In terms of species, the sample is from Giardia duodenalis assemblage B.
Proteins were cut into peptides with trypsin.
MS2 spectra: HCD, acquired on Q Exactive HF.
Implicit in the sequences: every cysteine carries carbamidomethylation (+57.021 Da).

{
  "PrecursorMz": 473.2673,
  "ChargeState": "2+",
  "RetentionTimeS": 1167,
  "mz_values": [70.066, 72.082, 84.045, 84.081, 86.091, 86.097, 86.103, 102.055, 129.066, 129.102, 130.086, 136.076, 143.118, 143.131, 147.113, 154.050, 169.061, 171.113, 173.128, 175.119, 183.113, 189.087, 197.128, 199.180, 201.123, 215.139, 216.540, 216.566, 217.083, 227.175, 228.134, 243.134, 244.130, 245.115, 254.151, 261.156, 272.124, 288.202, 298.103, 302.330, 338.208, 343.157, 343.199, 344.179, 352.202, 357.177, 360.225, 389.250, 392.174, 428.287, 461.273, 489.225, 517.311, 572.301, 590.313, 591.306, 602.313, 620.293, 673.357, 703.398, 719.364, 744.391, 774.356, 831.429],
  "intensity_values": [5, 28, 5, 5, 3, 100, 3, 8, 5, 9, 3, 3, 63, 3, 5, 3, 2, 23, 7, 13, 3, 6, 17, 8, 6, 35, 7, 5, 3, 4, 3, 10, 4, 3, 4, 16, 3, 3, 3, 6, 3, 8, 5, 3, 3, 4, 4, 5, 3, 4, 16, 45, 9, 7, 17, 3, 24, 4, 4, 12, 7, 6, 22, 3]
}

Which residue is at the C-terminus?
That is lysine (K).

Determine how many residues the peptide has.
8 residues.

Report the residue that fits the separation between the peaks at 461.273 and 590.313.
The two peaks differ by 129.040; this matches glutamate (E), residue mass 129.043.

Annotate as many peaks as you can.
{"V immonium": 72.082, "E-H2O immonium": 84.045, "K-NH3 immonium": 84.081, "L/I immonium": 86.097, "a1": 102.055, "y1-H2O": 129.102, "y1-NH3": 130.086, "y1": 147.113, "internal TV-CO": 173.128, "internal TV-H2O": 183.113, "internal II-CO": 199.180, "internal TV": 201.123, "a2": 215.139, "internal II": 227.175, "b2": 243.134, "y2-NH3": 244.130, "y2": 261.156, "b3-H2O": 338.208, "y3-NH3": 343.199, "internal IET": 344.179, "y6^2+": 352.202, "y3": 360.225, "y4": 461.273, "y5-H2O": 572.301, "y5": 590.313, "y6": 703.398}

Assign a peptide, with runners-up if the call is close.
EIIETVNK (0.99)
Probably co-isolated: AVGDIPGCR/2 at m/z 472.73, with b2 171.113, y1 175.119, b3 228.134, y3 392.174, y4 489.225, y7 774.356